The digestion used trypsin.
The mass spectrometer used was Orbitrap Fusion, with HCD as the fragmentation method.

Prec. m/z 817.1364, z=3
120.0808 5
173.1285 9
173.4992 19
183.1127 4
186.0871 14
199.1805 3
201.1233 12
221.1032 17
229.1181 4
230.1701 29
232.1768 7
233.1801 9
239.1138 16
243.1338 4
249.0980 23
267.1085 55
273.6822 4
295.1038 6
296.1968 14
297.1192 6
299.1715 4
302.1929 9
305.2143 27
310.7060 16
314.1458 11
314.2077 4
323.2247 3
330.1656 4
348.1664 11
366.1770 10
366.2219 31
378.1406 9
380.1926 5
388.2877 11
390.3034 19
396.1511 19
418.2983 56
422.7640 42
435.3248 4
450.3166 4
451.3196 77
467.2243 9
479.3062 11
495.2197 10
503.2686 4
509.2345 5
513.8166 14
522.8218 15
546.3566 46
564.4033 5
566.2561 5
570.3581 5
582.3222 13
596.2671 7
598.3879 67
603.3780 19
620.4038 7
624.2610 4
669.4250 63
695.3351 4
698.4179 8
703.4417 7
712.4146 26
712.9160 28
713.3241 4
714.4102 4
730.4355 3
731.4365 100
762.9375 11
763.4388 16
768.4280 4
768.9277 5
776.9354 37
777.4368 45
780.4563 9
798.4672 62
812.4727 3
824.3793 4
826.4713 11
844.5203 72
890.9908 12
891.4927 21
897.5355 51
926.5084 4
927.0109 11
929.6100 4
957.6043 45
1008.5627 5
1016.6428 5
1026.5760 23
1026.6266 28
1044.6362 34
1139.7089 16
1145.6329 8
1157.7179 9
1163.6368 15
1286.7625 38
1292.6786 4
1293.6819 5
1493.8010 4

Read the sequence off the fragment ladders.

Precursor: m/z 817.1364; charge: 3+; neutral mass: 2448.387 Da.

Start at 19.018 (water plus a proton) and follow the y series from the C-terminus:
y1 451.3196: +432.3018 = K(+304.21)
y2 598.3879: +147.0683 = F
y3 669.4250: +71.0371 = A
y4 798.4672: +129.0422 = E
y5 897.5355: +99.0683 = V
y6 1026.5760: +129.0405 = E
y7 1163.6368: +137.0608 = H
y8 1292.6786: +129.0418 = E
The last y ion falls 1156.72 short of MH+, which corresponds to an unread stretch

b-ion series, N-terminus onward, starting at 1.007 (a proton):
b1 418.2983: +417.2910 = L/I with the terminal +304.21
b2 546.3566: +128.0583 = Q
b3 603.3780: +57.0214 = G
b4 731.4365: +128.0585 = Q
b5 844.5203: +113.0838 = L/I
b6 957.6043: +113.0840 = L/I
b7 1044.6362: +87.0319 = S
b8 1157.7179: +113.0817 = L/I
b9 1286.7625: +129.0446 = E

The peptide in the match is (tmtpro)-LQGQLLSIEHEVEAFK(tmtpro), at 2448.387 Da by calculation. The masses do not tell L from I, so that choice is not read from the ladders.

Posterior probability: 0.99
Ion assignments:
imm(F) 120.0808
int LS-CO 173.1285
int LS-H2O 183.1127
int QG 186.0871
int LS 201.1233
int EV 229.1181
int EH-CO 239.1138
int IE 243.1338
int EH-H2O 249.0980
int EH 267.1085
int LLS-H2O 296.1968
int GQL 299.1715
whole tag 305.2143
int QGQ 314.1458
int LLS 314.2077
int SIE 330.1656
int HEV-H2O 348.1664
int HEV 366.1770
int EHE-H2O 378.1406
int IEH 380.1926
a1 390.3034
int EHE 396.1511
b1 418.2983
y1 451.3196
int SIEH 467.2243
int EHEV 495.2197
int IEHE 509.2345
b2 546.3566
y7++ 582.3222
y2 598.3879
b3 603.3780
y3 669.4250
a4 703.4417
b10++ 712.4146
b10++ 13C 712.9160
b4-NH3 714.4102
b4 731.4365
b11-NH3++ 768.4280
b11-NH3++ 13C 768.9277
b11++ 776.9354
b11++ 13C 777.4368
y4-H2O 780.4563
y4 798.4672
b12++ 826.4713
b5 844.5203
b13++ 890.9908
b13++ 13C 891.4927
y5 897.5355
b14++ 926.5084
a6 929.6100
b6 957.6043
y6-H2O 1008.5627
a7 1016.6428
y6 1026.5760
b7-H2O 1026.6266
b7 1044.6362
b8-H2O 1139.7089
y7-H2O 1145.6329
b8 1157.7179
y7 1163.6368
b9 1286.7625
y8 1292.6786
y8 13C 1293.6819